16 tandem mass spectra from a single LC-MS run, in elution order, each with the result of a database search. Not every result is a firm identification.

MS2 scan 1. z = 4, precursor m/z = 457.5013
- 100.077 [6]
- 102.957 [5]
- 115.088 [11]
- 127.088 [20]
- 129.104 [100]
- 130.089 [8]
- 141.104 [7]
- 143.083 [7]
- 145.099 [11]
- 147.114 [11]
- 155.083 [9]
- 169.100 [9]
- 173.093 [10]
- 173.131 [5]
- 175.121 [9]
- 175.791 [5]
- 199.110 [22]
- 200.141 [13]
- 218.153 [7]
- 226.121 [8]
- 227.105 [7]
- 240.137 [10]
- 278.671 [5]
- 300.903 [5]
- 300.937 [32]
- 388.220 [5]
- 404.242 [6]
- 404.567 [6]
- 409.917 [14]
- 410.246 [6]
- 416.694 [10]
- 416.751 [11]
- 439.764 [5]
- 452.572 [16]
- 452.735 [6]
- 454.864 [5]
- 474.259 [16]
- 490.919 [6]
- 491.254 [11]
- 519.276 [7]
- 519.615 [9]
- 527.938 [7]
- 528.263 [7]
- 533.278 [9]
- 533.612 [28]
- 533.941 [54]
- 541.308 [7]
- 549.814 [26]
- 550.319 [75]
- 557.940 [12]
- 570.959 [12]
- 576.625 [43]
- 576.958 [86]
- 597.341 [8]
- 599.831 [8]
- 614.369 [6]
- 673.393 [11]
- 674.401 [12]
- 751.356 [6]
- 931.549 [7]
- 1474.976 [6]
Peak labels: no assignments
Possible sequences: no peptide assigned

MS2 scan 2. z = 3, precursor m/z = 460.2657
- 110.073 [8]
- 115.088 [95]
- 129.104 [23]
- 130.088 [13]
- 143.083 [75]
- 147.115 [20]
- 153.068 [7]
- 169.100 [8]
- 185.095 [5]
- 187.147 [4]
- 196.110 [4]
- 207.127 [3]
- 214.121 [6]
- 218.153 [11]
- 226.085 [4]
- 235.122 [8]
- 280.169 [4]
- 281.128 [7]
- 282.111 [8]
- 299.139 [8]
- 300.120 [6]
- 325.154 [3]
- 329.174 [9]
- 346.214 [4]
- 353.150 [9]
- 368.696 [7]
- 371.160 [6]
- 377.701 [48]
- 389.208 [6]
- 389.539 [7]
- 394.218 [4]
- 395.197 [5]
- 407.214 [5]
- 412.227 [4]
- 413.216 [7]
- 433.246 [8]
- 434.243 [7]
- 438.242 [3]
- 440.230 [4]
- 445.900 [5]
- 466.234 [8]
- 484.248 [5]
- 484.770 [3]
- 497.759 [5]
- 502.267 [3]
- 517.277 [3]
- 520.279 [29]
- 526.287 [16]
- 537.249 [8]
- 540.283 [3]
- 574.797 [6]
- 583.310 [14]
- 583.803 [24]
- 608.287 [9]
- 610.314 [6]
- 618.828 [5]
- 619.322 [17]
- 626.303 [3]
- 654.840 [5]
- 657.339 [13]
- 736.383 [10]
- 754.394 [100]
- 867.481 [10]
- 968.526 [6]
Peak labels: no assignments
Possible sequences: unidentified

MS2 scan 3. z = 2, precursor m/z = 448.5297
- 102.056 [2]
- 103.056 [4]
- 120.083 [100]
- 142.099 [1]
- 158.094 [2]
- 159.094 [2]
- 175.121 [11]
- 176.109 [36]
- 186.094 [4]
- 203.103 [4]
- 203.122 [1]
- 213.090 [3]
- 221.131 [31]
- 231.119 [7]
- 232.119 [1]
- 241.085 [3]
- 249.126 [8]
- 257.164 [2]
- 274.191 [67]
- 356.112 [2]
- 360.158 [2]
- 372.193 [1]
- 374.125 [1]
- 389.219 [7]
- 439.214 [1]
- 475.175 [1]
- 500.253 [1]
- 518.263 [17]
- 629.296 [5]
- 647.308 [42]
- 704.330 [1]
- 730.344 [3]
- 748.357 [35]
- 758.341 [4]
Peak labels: no assignments
Possible sequences: none found

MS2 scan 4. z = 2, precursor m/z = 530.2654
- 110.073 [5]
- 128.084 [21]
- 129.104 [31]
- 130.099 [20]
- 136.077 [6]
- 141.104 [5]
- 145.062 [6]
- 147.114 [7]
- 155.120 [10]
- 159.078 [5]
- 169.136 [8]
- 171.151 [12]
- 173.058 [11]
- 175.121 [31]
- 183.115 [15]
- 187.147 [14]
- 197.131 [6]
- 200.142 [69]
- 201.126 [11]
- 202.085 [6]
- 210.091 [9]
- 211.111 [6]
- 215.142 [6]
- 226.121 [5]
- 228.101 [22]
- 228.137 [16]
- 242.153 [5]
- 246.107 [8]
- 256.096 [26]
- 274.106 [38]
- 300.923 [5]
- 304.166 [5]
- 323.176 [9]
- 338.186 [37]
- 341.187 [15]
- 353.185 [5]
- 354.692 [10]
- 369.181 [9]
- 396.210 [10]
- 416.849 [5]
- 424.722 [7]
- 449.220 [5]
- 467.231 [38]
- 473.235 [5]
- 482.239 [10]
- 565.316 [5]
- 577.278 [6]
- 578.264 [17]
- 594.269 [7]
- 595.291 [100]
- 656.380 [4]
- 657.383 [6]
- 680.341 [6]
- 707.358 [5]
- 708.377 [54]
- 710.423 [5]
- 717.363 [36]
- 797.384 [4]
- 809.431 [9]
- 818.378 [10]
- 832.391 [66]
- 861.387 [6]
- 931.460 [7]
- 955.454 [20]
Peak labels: no assignments
Possible sequences: no reliable match

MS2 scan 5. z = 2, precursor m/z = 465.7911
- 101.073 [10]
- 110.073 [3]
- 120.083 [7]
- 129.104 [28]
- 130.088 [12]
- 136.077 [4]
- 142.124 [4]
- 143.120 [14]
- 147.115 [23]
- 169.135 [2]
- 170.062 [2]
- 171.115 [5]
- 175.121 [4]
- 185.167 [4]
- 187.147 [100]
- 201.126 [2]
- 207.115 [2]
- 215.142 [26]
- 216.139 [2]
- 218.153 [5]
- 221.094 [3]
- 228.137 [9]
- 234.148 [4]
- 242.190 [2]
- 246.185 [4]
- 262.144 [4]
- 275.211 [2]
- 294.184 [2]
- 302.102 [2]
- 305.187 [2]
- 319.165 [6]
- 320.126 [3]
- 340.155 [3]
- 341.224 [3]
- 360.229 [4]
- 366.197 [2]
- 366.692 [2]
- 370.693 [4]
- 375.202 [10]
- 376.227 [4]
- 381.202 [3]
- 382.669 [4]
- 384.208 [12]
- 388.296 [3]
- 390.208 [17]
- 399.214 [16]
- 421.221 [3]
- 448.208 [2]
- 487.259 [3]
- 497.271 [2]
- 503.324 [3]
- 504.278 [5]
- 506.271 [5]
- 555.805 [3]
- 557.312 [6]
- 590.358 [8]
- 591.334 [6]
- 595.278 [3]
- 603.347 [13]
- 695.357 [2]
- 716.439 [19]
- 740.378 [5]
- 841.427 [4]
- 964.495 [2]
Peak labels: 147.115 is y1 | 275.211 is y2 | 388.296 is y3 | 503.324 is y4 | 590.358 is y5 | 228.137 is b2 | 341.224 is b3 | 129.104 is y1-H2O | 130.088 is y1-NH3 | 101.073 is a1
Possible sequences:
1) QVLSDLKK - 0.85
2) none of these - 0.15
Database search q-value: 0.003
Order not fixed by the main ion series: Q1-V2

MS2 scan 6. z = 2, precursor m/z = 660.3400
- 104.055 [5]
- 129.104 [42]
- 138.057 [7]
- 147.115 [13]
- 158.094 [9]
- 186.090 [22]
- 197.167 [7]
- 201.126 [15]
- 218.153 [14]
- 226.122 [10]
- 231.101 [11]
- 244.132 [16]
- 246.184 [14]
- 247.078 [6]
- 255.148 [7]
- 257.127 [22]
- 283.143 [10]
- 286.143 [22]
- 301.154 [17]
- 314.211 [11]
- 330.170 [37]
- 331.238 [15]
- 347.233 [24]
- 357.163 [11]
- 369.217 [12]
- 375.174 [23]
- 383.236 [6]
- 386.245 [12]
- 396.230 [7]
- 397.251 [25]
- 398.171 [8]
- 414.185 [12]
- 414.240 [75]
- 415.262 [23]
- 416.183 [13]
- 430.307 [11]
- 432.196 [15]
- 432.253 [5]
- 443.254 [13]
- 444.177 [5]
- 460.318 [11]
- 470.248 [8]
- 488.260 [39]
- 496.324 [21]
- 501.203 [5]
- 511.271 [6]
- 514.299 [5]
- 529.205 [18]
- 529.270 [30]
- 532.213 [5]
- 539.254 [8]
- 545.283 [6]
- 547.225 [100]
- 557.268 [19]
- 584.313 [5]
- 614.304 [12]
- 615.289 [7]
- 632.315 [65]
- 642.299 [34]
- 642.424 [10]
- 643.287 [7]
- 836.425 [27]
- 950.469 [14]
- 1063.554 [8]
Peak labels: 147.115 is y1 | 836.425 is y7 | 950.469 is y8 | 1063.554 is y9 | 186.090 is b2 | 257.127 is b3 | 129.104 is y1-H2O | 158.094 is a2
Possible sequences:
1) NAALNPQDTTFK - 0.80
2) none of these - 0.20

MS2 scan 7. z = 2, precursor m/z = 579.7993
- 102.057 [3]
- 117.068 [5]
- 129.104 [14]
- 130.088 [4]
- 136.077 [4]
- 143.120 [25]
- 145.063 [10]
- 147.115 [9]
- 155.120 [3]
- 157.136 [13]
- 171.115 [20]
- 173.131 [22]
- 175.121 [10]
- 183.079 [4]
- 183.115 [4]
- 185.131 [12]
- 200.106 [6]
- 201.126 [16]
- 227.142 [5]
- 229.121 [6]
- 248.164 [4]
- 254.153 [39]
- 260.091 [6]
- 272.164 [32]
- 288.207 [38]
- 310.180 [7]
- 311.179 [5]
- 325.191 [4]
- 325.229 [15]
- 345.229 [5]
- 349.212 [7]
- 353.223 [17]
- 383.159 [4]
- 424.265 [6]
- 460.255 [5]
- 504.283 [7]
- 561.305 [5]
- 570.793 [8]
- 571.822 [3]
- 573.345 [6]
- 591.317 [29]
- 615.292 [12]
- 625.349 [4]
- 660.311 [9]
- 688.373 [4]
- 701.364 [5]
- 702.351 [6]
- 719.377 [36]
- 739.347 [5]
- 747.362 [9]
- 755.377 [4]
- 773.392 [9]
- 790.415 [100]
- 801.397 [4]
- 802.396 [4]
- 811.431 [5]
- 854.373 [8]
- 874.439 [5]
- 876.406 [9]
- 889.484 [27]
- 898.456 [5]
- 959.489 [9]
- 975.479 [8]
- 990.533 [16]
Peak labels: no assignments
Possible sequences: no peptide assigned

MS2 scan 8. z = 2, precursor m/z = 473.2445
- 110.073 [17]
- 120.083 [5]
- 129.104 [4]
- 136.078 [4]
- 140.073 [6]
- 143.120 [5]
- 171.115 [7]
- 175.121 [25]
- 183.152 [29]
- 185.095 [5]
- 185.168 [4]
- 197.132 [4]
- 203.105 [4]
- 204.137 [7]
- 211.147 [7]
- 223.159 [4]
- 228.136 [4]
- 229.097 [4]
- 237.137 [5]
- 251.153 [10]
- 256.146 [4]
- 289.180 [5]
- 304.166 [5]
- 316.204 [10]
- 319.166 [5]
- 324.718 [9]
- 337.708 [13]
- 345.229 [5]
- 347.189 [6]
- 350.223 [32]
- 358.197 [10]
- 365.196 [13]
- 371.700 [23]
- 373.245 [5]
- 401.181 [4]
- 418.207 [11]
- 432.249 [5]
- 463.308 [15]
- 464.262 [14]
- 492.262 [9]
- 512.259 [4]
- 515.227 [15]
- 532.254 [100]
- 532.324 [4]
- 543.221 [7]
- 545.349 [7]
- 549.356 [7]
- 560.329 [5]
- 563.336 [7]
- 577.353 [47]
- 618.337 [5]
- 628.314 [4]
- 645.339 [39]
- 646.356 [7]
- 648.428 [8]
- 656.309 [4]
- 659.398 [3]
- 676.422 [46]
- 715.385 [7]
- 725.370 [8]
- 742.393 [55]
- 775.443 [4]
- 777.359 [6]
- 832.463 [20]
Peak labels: no assignments
Possible sequences: none found

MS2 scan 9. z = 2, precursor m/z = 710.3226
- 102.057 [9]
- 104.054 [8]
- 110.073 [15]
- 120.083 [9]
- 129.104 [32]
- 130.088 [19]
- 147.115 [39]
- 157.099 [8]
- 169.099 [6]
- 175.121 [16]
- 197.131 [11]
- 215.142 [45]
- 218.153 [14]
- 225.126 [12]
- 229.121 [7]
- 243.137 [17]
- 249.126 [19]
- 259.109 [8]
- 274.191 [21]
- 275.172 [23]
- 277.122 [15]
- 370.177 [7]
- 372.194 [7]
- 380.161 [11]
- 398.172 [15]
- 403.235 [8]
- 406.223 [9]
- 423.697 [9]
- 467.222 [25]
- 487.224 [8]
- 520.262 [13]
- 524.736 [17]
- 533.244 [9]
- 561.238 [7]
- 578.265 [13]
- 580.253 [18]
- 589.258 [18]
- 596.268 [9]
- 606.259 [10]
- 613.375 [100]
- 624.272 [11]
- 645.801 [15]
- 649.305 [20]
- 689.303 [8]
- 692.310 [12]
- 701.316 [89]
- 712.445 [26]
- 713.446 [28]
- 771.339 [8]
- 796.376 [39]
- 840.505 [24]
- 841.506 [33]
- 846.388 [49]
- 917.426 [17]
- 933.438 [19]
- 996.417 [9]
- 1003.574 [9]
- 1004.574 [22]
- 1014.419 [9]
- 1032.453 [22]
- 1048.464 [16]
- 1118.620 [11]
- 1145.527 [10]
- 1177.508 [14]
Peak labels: no assignments
Possible sequences: unidentified

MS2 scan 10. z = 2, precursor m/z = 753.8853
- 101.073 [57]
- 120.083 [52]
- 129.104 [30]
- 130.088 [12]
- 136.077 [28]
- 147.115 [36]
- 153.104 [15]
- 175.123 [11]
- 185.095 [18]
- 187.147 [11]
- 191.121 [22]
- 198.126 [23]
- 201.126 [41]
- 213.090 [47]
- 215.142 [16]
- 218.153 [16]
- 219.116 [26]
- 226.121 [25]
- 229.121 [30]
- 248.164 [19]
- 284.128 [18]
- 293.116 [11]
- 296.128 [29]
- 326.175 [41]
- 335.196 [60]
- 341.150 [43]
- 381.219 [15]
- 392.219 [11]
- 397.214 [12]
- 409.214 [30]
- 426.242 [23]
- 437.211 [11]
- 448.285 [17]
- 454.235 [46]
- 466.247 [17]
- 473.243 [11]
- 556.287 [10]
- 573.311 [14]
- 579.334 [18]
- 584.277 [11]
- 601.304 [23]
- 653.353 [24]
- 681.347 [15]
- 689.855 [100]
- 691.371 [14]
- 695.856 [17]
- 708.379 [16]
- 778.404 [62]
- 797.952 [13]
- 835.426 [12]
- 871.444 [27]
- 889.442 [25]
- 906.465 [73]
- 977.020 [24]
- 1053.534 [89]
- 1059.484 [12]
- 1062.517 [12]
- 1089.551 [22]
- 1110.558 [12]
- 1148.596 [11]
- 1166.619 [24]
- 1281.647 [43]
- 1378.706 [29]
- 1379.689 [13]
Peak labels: no assignments
Possible sequences: no confident match

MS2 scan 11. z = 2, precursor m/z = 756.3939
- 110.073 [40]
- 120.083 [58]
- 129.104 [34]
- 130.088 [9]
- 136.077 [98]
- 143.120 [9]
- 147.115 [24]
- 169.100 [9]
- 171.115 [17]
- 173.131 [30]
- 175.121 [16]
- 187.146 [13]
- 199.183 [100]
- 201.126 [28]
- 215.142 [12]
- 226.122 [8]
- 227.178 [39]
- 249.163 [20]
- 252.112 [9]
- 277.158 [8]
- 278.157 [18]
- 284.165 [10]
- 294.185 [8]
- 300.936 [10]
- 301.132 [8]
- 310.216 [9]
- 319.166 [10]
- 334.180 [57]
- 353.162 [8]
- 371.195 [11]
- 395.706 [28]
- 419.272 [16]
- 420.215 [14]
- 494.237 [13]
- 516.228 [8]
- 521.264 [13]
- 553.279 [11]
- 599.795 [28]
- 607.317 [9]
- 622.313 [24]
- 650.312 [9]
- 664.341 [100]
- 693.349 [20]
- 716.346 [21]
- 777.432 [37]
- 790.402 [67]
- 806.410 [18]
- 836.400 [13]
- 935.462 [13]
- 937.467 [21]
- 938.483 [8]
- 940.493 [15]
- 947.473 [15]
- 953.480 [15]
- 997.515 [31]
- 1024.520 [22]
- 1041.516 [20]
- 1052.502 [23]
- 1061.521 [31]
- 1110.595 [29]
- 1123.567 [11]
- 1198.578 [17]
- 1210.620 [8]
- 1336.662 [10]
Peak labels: 175.121 is y1 | 650.312 is y6 | 806.410 is y8 | 953.480 is y9 | 1024.520 is y10 | 1210.620 is y12 | 935.462 is y9-H2O | 284.165 is b3-H2O | 371.195 is b4-H2O | 120.083 is Imm-F
Possible sequences:
1) STLSVAFGVSSETAR - 0.80
2) none of these - 0.20
Further peaks fit a co-eluting peptide: LLTVTNHYPYELDKGNIDFPATTTGDK [z=4] - 147.115 is y1 | 227.178 is b2 | 319.166 is y3 | 420.215 is y4 | 521.264 is y5 | 622.313 is y6 | 693.349 is y7 | 790.402 is y8 | 937.467 is y9 | 1052.502 is y10 | 1336.662 is y13

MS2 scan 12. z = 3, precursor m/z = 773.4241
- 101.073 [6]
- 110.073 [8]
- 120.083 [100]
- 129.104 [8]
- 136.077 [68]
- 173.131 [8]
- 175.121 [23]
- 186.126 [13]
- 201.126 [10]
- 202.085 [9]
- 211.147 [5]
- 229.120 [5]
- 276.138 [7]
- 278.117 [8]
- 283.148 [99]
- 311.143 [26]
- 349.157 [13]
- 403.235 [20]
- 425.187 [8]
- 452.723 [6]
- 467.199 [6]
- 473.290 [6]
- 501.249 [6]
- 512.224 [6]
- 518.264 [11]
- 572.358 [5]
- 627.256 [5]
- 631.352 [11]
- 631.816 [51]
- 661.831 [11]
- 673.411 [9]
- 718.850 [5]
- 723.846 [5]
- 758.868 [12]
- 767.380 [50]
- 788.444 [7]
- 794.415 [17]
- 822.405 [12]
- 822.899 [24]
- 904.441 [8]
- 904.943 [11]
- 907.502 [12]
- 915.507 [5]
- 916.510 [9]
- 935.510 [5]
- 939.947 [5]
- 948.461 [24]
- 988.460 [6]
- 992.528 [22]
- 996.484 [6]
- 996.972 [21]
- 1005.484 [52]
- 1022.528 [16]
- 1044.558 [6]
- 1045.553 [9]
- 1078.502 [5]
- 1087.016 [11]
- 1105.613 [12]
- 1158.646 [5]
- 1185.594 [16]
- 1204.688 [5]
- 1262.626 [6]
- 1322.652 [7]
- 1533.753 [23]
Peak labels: 175.121 is y1 | 673.411 is y6 | 788.444 is y7 | 935.510 is y8 | 992.528 is y9 | 1105.613 is y10 | 1204.688 is y11 | 904.441 is b8 | 452.723 is b8²⁺ | 501.249 is b9²⁺ | 349.157 is internal YAN | 101.073 is Imm-Q | 120.083 is Imm-F | 136.077 is Imm-Y
Possible sequences:
1) KYANANNQPLVIGFDGTNLIR - 0.90
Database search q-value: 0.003
Protein: Sucrose operon repressor ScrR, LacI family (C122C_0057, A0ABP2B8C2)
Location: 257-277
Protein's organism: Leuconostoc gasicomitatum
Order not fixed by the main ion series: K1-Q8, G16-I20

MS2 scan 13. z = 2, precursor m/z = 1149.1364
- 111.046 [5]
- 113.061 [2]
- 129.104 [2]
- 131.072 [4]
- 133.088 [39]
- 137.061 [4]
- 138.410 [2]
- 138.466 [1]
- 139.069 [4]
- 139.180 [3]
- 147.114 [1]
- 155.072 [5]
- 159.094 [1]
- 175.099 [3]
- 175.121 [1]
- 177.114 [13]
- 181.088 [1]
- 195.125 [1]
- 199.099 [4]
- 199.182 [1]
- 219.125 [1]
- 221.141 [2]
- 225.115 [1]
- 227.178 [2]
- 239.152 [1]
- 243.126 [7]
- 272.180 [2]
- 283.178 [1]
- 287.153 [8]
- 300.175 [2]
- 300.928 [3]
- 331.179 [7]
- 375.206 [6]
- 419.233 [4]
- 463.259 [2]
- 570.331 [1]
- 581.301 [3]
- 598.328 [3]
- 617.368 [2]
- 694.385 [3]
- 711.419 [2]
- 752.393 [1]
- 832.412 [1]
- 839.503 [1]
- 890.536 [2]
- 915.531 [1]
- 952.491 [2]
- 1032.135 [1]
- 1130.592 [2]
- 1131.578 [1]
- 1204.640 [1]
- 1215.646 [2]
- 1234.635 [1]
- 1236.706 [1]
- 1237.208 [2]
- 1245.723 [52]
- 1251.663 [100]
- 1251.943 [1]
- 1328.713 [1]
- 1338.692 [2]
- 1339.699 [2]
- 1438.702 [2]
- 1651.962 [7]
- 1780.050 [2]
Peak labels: no assignments
Possible sequences: none found

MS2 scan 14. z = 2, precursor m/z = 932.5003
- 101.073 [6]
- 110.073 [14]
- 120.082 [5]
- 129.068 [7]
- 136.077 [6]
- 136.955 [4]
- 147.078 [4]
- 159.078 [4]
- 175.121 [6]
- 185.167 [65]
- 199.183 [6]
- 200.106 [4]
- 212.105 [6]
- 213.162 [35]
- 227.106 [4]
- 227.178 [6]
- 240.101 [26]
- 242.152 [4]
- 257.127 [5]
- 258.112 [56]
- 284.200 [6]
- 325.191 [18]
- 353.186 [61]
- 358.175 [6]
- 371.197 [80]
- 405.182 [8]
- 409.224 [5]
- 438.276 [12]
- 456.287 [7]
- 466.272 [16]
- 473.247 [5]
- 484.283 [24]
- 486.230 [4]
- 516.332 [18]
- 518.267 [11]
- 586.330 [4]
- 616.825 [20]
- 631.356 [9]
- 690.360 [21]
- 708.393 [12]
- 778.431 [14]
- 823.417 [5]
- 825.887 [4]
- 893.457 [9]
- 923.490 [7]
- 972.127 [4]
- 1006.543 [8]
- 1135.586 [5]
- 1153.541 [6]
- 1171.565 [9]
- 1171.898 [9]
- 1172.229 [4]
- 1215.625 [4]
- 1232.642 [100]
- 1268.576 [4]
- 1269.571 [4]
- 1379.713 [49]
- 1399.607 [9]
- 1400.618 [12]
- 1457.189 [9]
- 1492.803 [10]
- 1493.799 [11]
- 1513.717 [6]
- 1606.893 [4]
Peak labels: no assignments
Possible sequences: unidentified

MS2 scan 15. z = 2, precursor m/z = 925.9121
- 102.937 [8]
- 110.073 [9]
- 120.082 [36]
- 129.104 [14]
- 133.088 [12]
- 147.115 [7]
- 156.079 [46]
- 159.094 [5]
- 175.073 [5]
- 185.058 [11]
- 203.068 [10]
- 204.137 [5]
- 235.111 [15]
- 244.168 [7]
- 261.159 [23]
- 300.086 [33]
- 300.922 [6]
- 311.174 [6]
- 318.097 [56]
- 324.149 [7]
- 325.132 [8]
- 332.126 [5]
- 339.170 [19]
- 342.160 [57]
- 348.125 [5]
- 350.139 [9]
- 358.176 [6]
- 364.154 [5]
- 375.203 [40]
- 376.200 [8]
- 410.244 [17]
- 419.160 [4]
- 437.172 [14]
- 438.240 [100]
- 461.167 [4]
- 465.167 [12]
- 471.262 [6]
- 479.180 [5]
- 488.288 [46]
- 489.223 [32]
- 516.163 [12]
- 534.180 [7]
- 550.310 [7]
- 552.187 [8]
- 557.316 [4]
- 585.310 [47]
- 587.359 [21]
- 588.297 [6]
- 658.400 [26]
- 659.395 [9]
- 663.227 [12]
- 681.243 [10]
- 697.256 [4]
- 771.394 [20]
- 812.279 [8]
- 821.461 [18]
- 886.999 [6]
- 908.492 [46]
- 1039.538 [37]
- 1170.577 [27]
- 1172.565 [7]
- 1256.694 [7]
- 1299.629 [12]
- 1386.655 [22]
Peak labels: 147.115 is y1 | 204.137 is y2 | 261.159 is y3 | 375.203 is y4 | 488.288 is y5 | 587.359 is y6 | 658.400 is y7 | 821.461 is y8 | 908.492 is y9 | 1039.538 is y10 | 1170.577 is y11 | 1299.629 is y12 | 1386.655 is y13 | 203.068 is b2 | 318.097 is b3 | 465.167 is b4 | 681.243 is b6 | 812.279 is b7 | 129.104 is y1-H2O | 358.176 is y4-NH3 | 471.262 is y5-NH3 | 185.058 is b2-H2O | 300.086 is b3-H2O | 663.227 is b6-H2O | 175.073 is a2 | 437.172 is a4 | 235.111 is internal FS | 332.126 is internal SDF-H2O | 348.125 is internal SEM | 350.139 is internal SDF | 364.154 is internal FSE | 479.180 is internal DFSE | 120.082 is Imm-F
Possible sequences:
1) DSDFSEMMSYAVLNGGK - 0.99
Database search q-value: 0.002
Order not fixed by the main ion series: D1-S2

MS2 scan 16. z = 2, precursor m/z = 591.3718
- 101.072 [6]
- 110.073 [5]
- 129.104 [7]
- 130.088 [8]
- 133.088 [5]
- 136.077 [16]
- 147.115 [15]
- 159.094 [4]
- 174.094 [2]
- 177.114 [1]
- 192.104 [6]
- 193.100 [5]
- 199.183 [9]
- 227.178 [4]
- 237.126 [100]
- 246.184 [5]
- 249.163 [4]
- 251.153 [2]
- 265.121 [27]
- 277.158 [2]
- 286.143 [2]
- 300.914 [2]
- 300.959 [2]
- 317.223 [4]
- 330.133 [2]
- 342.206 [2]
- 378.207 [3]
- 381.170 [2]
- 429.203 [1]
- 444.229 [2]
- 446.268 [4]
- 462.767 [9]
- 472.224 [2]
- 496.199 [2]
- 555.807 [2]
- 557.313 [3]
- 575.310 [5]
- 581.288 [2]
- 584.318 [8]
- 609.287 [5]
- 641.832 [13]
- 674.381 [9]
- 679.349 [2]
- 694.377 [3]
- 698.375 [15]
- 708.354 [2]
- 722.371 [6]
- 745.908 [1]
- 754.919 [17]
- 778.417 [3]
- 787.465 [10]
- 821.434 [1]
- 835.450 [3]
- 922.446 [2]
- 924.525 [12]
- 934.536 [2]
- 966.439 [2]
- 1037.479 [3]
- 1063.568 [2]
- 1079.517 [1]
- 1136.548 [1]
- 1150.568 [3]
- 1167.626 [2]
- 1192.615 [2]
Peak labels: no assignments
Possible sequences: not identified

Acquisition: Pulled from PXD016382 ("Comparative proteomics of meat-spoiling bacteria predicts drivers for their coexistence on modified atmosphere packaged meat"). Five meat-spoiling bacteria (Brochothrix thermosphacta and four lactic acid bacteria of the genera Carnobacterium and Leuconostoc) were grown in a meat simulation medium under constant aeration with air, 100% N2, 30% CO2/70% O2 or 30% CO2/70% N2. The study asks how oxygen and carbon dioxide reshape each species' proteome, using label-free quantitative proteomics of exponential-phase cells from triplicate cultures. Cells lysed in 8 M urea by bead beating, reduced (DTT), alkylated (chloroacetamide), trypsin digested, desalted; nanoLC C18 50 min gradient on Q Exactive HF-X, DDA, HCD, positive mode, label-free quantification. Recorded for this sample: material: bacterial cells; medium: meat simulation medium; time: exponential growth phase. Protease: trypsin. Fragmentation by HCD; spectra measured on Q Exactive HF-X.